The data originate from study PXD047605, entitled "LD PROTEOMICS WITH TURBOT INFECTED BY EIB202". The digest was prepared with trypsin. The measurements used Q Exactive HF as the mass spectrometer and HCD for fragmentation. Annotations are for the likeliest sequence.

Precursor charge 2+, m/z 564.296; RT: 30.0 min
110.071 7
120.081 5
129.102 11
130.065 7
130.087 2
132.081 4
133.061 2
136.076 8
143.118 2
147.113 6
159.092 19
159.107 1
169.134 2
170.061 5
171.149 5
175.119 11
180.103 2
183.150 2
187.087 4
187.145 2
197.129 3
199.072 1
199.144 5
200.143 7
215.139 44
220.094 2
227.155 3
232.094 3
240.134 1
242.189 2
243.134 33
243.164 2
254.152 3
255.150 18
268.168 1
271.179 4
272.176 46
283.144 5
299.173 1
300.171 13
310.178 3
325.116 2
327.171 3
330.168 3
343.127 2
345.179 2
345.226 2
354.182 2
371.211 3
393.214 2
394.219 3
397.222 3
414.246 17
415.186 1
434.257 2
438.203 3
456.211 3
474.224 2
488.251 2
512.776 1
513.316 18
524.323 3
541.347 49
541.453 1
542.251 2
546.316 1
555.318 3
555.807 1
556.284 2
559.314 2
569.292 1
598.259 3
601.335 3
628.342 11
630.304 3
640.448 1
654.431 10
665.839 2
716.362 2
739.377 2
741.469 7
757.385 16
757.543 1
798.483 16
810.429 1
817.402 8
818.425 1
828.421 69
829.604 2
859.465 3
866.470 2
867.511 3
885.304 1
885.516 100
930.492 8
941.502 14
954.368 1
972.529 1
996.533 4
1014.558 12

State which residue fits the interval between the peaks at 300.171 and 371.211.
The spacing of 71.040 matches alanine (A), whose residue mass is 71.037.

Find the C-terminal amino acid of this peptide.
R, arginine.

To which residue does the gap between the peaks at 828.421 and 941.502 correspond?
That is a gap of 113.081, so it matches leucine or isoleucine (L/I) (residue mass 113.084).

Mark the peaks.
y1 +R = 175.119, y4 +PAA = 414.246, y5 +V = 513.316, y6 +D = 628.342, y7 +E = 757.385, y8 +A = 828.421, y9 +L = 941.502, b2 +WL = 300.171, b3 +A = 371.211, y4-NH3 = 397.222, y7-H2O = 739.377, a2 = 272.176, int. PAA = 240.134, int. VPA = 268.168, immonium W = 159.092

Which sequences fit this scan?
* WLAEDVPAAR - 0.99

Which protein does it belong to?
Pre-mRNA-processing factor 6 (F2P81_011500, A0A6A4SVR9), residues 636 to 645; the same sequence is also encoded elsewhere (other genes: 2).